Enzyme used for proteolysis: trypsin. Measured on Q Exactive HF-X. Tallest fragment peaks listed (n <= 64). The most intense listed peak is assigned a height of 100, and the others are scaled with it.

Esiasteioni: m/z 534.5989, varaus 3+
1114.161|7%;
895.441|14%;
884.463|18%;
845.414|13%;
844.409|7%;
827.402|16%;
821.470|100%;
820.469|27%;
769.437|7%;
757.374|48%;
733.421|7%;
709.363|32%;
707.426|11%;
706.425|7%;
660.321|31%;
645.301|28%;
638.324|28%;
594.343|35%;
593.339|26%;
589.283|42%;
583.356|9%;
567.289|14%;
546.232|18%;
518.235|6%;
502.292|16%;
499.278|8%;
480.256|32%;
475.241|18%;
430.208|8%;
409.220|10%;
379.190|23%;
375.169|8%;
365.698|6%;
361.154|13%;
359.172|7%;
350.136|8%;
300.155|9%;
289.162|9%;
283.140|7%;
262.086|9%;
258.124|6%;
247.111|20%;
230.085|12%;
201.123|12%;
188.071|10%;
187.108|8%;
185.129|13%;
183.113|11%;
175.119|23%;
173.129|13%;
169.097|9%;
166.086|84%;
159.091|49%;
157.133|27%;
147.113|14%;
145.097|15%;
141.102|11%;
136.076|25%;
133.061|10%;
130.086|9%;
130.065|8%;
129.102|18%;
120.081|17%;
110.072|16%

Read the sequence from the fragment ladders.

For precursor m/z 534.5989 and charge 3+: neutral mass 1600.775 Da.

For the y series, read from the C-terminus and start from water plus a proton (19.018):
y1 175.119: +156.101 = R
y2 289.162: +114.043 = N
y3 475.241: +186.079 = W
y4 589.283: +114.042 = N
y5 660.321: +71.038 = A
y6 757.374: +97.053 = P
y7 844.409: +87.035 = S
MH+ minus the last y ion: 757.37 = unidentified residues

The b series goes from the N-terminus, and its starting value is a proton (1.007):
b(n) 546.232: +545.225 = unidentified residues
b(n) 645.301: +99.069 = V
b(n) 845.414: +200.113 = a gap (could be L/I + S, or T + V, in either order)

The complement of y 844.409 lies 113.08 from b 645.301: L/I

Together the steps give (545.225 Da)VLSPANWNR, with each open stretch written as its mass. Leu and Ile weigh the same, so both are written L.

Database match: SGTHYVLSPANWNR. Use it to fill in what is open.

- SGTHY: calculated 545.223, observed 545.225
Peptide mass: 1600.775 Da (calculated).

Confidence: secure
Peak assignments: 159.091 -> immonium W; 757.374 -> y6+; 589.283 -> y4+; 660.321 -> y5+; 645.301 -> b6+; 136.076 -> immonium Y; 175.119 -> y1+; 379.190 -> y6++; 475.241 -> y3+; 546.232 -> b5+; 110.072 -> immonium H; 827.402 -> b8-H2O+; 845.414 -> b8+; 289.162 -> y2+; 844.409 -> y7+; 283.140 -> int. PAN; 518.235 -> a5+
Probable second peptide in the scan: VM[Oxidation]NLIAAYR/2 at m/z 533.79, with 247.111 -> b2+; 361.154 -> b3+; 409.220 -> y3+; 480.256 -> y4+; 593.339 -> y5+; 706.425 -> y6+; 820.469 -> y7+